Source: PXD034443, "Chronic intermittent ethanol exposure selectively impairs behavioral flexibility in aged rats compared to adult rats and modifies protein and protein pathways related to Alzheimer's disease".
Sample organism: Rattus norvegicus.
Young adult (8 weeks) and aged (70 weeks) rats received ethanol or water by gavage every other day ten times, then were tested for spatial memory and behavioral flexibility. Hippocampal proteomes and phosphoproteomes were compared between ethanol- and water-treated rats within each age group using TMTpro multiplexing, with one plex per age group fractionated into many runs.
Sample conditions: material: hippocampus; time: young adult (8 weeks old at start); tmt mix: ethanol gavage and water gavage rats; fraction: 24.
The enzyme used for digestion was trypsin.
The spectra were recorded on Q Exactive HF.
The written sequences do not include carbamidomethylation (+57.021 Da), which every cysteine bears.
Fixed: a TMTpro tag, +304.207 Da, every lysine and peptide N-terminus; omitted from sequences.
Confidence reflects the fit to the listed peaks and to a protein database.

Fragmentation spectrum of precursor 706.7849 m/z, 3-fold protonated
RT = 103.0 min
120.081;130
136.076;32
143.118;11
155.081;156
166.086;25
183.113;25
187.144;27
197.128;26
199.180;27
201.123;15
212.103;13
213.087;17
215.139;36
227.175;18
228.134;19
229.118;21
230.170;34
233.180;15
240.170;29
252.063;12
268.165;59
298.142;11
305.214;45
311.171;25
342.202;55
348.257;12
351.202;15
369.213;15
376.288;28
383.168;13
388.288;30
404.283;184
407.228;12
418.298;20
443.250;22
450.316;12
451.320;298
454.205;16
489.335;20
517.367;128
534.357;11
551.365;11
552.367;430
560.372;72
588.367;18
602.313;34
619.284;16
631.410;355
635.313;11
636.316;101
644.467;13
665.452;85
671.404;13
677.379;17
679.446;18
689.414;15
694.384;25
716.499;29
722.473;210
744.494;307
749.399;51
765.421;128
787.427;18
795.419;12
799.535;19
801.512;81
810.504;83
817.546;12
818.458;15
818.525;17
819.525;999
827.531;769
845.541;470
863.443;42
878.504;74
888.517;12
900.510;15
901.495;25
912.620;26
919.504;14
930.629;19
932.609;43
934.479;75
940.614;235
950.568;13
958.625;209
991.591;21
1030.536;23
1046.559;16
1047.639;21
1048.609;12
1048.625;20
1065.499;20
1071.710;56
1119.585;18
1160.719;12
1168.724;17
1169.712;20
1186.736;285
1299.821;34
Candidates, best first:
  VLNLTLIDLPGITK (confidence 0.99)
Mods: only the fixed ones | Chemical formula: C86[13C]14H174N18[15N]4O26 | Matched intensity: 78% | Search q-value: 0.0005 | Neutral mass: 2117.333 Da | Cleavage: one end was not made by the enzyme
Fragment assignments:
155.081	internal-PG
187.144	internal-LT-CO
197.128	internal-LT-H2O
199.180	internal-LI-CO
201.123	internal-ID-CO
215.139	internal-LT
227.175	internal-LI
228.134	internal-LN
229.118	internal-ID
268.165	internal-LPG
305.214	cleaved tag
342.202	internal-LID
369.213	internal-PGIT
376.288	a1
404.283	b1
443.250	internal-TLID
451.320	y1
517.367	b2
534.357	y2-H2O
552.367	y2
631.410	b3
665.452	y3
716.499	a4
722.473	y4
744.494	b4
801.512	y5-H2O
817.546	a5
819.525	y5
827.531	b5-H2O
845.541	b5
930.629	a6
932.609	y6
940.614	b6-H2O
958.625	b6
1047.639	y7
1071.710	b7
1160.719	y8
1168.724	b8-H2O
1169.712	b8-NH3
1186.736	b8
1299.821	b9